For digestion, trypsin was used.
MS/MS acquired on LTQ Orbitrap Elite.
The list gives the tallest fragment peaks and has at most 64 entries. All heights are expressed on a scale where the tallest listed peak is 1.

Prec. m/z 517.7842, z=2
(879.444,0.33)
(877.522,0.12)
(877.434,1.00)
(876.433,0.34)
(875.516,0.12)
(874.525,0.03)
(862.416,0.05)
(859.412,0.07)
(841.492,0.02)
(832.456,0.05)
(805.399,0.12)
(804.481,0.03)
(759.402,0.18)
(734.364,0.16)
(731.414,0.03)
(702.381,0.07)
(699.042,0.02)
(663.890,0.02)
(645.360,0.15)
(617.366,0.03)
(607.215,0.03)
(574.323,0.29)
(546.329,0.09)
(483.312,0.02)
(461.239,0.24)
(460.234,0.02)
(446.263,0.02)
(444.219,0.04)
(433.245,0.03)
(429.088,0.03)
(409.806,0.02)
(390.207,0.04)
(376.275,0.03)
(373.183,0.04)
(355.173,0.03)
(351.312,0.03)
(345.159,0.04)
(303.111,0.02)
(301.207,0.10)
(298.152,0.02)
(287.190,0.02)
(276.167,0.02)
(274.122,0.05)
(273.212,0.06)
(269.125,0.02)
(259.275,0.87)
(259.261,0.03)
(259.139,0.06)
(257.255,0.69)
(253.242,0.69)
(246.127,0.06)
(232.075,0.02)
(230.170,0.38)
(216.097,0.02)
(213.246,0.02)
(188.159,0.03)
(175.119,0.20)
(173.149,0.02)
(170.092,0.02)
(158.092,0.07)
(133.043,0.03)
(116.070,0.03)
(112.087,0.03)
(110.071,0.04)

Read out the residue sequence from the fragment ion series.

The precursor is at m/z 517.7842, its charge is 2+, and its neutral mass is 1033.554 Da.

From a start of water plus a proton (19.018), the y ions read from the C-terminal end:
y1 175.119: +156.101 = R
y2 276.167: +101.048 = T
y(n) 390.207: +114.040 = possibly N, or G + G
y(n) 734.364: +344.157 = an unassigned stretch
MH+ exceeds the last y ion by 300.20, corresponding to A with the terminal +229.16

b-ion ladder, read starting at the N-terminus, from a single proton (1.007):
b1 301.207: +300.200 = A with the terminal +229.16
b2 461.239: +160.032 = C(+57.02)
b3 574.323: +113.084 = L/I
b4 645.360: +71.037 = A
b5 702.381: +57.021 = G
b6 759.402: +57.021 = G
Step from the last b ion to MH+ less water: 257.15 = a gap consistent with R + T

[TMT6plex]-AC[Carbamidomethyl]LAGGTR, calculated mass 1033.554 Da, is the peptide that was matched. Note that the steps do not separate L from I.

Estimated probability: 99%
Assignments: y1 175.119 | y2 276.167 | y4 390.207 | y7 734.364 | b1 301.207 | b2 461.239 | b3 574.323 | b4 645.360 | b5 702.381 | b6 759.402 | y1-NH3 158.092 | y2-NH3 259.139 | y4-NH3 373.183 | y5-NH3 444.219 | a1 273.212 | a2 433.245 | a3 546.329 | a4 617.366 | GGT internal 216.097 | C[Carbamidomethyl]LA internal 345.159 | imm R-NH3 112.087 | imm C(cam) 133.043 | intact tag 230.170